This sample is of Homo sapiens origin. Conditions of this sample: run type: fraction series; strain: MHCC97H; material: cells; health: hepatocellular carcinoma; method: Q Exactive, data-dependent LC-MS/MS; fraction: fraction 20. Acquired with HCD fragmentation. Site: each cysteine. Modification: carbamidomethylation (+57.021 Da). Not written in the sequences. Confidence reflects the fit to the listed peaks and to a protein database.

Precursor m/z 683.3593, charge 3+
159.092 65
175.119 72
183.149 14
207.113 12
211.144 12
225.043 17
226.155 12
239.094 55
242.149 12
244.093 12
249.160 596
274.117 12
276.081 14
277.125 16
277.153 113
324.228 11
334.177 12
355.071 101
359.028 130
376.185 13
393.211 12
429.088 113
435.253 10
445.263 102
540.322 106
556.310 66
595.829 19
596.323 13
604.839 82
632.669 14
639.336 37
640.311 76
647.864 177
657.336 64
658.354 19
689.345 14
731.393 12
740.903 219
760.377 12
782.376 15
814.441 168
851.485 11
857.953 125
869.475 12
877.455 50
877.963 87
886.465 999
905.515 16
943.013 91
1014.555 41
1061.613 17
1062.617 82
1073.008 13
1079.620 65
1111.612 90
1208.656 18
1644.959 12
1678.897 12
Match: YIGSFWSQPLLVPDNRR
Probability correct: 0.99
Modifications: none
Formula: C95H142N26O25
Calculated mass: 2047.0639 Da
Mass error: -3.8 ppm
Bonds covered: 11 of 16
Protein match: EH domain-containing protein 2 (EHD2, Q9NZN4)
Residues: 253-269
Taxon: Homo sapiens
Observed mass: 2047.056 Da
Order not shown by the fragments: S7-Q8, P9-L10, L11-V12, P13-D14, N15-R16
Peak assignments:
159.092 65 imm(W)
175.119 72 y1
183.149 14 int PL-28
207.113 12 n/a
211.144 12 int PL
225.043 17 n/a
226.155 12 n/a
239.094 55 n/a
242.149 12 n/a
244.093 12 n/a
249.160 596 a2
274.117 12 int WS
276.081 14 n/a
277.125 16 n/a
277.153 113 b2
324.228 11 int PLL
334.177 12 b3
355.071 101 n/a
359.028 130 n/a
376.185 13 n/a
393.211 12 n/a
429.088 113 n/a
435.253 10 y7^2
445.263 102 y3
540.322 106 y9^2
556.310 66 n/a
595.829 19 y10-17^2
596.323 13 n/a
604.839 82 n/a
632.669 14 n/a
639.336 37 y5-18
640.311 76 y5-17
647.864 177 y11^2
657.336 64 y5
658.354 19 n/a
689.345 14 n/a
731.393 12 n/a
740.903 219 y12^2
760.377 12 n/a
782.376 15 n/a
814.441 168 y13^2
851.485 11 y7-18
857.953 125 y14^2
869.475 12 n/a
877.455 50 y15-18^2
877.963 87 y15-17^2
886.465 999 y15^2
905.515 16 n/a
943.013 91 y16^2
1014.555 41 n/a
1061.613 17 y9-18
1062.617 82 y9-17
1073.008 13 n/a
1079.620 65 y9
1111.612 90 n/a
1208.656 18 n/a
1644.959 12 n/a
1678.897 12 n/a